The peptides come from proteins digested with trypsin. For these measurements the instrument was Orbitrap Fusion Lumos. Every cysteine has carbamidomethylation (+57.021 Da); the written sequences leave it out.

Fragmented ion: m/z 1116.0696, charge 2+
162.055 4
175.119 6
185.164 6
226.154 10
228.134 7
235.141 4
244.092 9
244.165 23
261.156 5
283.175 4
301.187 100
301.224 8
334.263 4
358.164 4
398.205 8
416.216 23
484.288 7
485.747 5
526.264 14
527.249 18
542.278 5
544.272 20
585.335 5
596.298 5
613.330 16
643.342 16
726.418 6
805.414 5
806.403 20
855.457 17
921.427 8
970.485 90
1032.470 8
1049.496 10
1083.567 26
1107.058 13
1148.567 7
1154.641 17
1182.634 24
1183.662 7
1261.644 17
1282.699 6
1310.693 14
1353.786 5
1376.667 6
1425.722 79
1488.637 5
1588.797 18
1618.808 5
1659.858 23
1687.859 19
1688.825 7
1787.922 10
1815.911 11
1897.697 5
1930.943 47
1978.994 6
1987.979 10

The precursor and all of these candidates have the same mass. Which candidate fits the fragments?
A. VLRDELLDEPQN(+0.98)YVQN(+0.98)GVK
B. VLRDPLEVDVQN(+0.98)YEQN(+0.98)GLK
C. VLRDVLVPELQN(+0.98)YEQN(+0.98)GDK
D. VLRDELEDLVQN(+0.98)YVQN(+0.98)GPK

Option D.

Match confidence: firm
Interpreted peaks: 244.165 = y2, 301.187 = y3, 416.216 = y4, 544.272 = y5, 643.342 = y6, 806.403 = y7, 921.427 = y8, 1049.496 = y9, 1148.567 = y10, 1261.644 = y11, 1376.667 = y12, 1618.808 = y14, 484.288 = b4, 613.330 = b5, 726.418 = b6, 855.457 = b7, 970.485 = b8, 1083.567 = b9, 1182.634 = b10, 1310.693 = b11, 1425.722 = b12, 1588.797 = b13, 1687.859 = b14, 1815.911 = b15, 1930.943 = b16, 1987.979 = b17, 226.154 = y2-H2O, 283.175 = y3-H2O, 398.205 = y4-H2O, 527.249 = y5-NH3, 1032.470 = y9-NH3, 596.298 = b5-NH3, 185.164 = a2, 585.335 = a5, 1154.641 = a10, 1282.699 = a11, 1659.858 = a14, 1787.922 = a15, 1107.058 = p-H2O(2+), 228.134 = int VQ, 244.092 = int QN(+0.98), 358.164 = int DEL